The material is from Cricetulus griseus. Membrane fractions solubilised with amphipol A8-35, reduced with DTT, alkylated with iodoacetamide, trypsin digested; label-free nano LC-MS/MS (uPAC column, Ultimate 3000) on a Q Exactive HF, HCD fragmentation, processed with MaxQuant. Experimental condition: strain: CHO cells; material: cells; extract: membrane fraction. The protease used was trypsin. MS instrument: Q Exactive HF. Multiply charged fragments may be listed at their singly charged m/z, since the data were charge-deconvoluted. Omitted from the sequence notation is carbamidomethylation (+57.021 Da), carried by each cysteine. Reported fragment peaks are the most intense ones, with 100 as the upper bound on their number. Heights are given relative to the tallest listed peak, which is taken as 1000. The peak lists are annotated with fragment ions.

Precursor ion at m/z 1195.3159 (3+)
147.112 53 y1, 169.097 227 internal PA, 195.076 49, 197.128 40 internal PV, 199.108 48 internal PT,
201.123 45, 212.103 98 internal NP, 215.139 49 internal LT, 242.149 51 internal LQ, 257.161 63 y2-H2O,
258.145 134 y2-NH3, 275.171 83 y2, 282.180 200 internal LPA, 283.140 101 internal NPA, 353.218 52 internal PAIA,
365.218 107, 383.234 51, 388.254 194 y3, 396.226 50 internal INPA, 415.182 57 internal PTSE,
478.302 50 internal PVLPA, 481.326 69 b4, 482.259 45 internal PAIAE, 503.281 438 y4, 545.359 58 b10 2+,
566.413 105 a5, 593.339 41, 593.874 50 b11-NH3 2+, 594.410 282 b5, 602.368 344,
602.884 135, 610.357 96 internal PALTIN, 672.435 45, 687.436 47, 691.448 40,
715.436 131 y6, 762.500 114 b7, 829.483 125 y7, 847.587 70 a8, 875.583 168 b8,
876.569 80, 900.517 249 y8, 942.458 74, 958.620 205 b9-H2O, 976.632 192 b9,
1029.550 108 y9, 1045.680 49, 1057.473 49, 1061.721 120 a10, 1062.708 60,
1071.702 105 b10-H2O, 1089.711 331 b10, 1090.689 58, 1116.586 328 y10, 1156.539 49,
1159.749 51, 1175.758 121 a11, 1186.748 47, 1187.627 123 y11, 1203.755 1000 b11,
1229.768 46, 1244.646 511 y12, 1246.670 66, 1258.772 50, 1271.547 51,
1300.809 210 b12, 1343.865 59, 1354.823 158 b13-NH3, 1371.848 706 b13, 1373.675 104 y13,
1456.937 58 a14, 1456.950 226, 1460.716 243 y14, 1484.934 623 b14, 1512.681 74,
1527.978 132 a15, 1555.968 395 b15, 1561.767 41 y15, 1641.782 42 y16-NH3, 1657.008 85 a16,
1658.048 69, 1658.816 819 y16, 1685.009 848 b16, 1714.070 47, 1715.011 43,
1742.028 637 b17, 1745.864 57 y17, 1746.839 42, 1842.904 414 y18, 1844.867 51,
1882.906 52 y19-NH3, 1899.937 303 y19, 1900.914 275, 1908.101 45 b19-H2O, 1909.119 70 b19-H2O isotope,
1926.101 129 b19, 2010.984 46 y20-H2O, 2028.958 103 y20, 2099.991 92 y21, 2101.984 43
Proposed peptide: RKPVLPALTINPAIAEGPSPTSEGASEANLVDLQK (prob. 99%)
Calculated mass: 3582.9257 Da
Mass error: +0.0 ppm
Matched intensity: 84%
Precursor neutral mass: 3582.926 Da
Stretches of unproven order: R1-V4, P6-A7, L30-V31